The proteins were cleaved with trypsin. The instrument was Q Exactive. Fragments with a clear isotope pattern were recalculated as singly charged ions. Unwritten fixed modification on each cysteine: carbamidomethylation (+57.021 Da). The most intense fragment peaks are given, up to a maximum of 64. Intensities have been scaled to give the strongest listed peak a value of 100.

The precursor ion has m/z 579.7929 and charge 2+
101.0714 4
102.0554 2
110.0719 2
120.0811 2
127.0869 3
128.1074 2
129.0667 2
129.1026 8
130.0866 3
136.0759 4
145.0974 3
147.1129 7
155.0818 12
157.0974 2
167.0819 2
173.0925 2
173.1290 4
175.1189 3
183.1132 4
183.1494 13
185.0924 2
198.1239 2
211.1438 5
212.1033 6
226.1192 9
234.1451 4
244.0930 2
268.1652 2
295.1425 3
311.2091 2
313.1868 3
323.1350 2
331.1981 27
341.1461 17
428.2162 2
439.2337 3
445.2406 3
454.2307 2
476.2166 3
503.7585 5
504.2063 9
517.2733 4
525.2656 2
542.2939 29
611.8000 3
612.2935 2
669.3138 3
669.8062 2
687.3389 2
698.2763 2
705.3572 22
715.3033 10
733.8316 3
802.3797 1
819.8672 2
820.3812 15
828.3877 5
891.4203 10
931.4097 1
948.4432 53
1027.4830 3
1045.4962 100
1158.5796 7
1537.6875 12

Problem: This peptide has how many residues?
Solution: Peptide length = 11 residues.

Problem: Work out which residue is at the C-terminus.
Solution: Lysine [K].

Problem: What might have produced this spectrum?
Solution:
1. LPGADYPNPSK: 0.99

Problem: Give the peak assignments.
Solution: int(GA-CO) at 101.0714 | int(PG-CO) at 127.0869 | int(GA) at 129.0667 | y1-H2O at 129.1026 | y1-NH3 at 130.0866 | immonium Y at 136.0759 | y1 at 147.1129 | int(PG) at 155.0818 | int(PS-CO) at 157.0974 | int(PS-H2O) at 167.0819 | a2 at 183.1494 | int(PS) at 185.0924 | b2 at 211.1438 | int(PN) at 212.1033 | int(PGA) at 226.1192 | y2 at 234.1451 | int(GAD) at 244.0930 | b3 at 268.1652 | y3-H2O at 313.1868 | y3 at 331.1981 | int(PGAD) at 341.1461 | y4-NH3 at 428.2162 | y4 at 445.2406 | b5 at 454.2307 | int(PGADY) at 504.2063 | y5-NH3 at 525.2656 | y5 at 542.2939 | y6 at 705.3572 | y7-H2O at 802.3797 | y7 at 820.3812 | b8 at 828.3877 | y8 at 891.4203 | y9-NH3 at 931.4097 | y9 at 948.4432 | y10-H2O at 1027.4830 | y10 at 1045.4962 | precursor at 1158.5796

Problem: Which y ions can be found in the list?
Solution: y1, y2, y3, y4, y5, y6, y7, y8, y9 and y10.

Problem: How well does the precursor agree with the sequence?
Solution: Against the calculated m/z of 579.7931, the error is -0.4 ppm.

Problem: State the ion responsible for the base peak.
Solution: The m/z 1045.4962 peak is y10, meaning the last 10 residues (PGADYPNPSK), charge 1+.

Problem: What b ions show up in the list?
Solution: b2, b3, b5 and b8.